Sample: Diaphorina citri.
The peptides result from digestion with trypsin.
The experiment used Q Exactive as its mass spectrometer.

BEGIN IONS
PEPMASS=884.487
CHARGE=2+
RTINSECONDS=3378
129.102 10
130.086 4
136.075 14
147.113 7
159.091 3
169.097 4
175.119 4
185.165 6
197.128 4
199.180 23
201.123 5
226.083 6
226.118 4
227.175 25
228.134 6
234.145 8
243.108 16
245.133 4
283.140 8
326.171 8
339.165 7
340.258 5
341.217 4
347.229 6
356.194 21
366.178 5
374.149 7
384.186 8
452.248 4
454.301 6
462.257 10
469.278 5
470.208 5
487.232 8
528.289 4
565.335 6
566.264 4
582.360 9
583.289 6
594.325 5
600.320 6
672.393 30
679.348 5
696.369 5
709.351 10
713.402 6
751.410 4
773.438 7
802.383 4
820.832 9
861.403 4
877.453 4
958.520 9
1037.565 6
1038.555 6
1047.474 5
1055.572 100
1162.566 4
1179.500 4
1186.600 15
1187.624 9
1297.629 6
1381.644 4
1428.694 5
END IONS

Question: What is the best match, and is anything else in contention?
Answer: LLLNQMPGQTPIDLSK
Reliability: 99%

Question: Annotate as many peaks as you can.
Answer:
m/z 129.102: y1-H2O
m/z 130.086: y1-NH3
m/z 147.113: y1
m/z 199.180: a2
m/z 201.123: int LS
m/z 227.175: b2
m/z 228.134: int LN
m/z 234.145: y2
m/z 243.108: int NQ
m/z 283.140: int PGQ
m/z 326.171: int PID
m/z 340.258: b3
m/z 341.217: int LLN
m/z 347.229: y3
m/z 356.194: int LNQ
m/z 374.149: int NQM
m/z 384.186: int PGQT
m/z 454.301: b4
m/z 462.257: y4
m/z 469.278: int LLNQ
m/z 487.232: int LNQM
m/z 528.289: y10^2
m/z 565.335: b5-NH3
m/z 582.360: b5
m/z 594.325: int PGQTPI
m/z 672.393: y6
m/z 696.369: b6-NH3
m/z 713.402: b6
m/z 773.438: y7
m/z 958.520: y9
m/z 1037.565: y10-H2O
m/z 1055.572: y10

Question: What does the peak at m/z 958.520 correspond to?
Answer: The ion y9 accounts for m/z 958.520: the last 9 residues (GQTPIDLSK), charge 1+.

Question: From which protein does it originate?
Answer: Uncharacterized protein LOC103514623 (LOC103514623, A0A3Q0J9F2), residues 212 to 227.

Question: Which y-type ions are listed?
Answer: y1, y2, y3, y4, y6, y7, y9 and y10.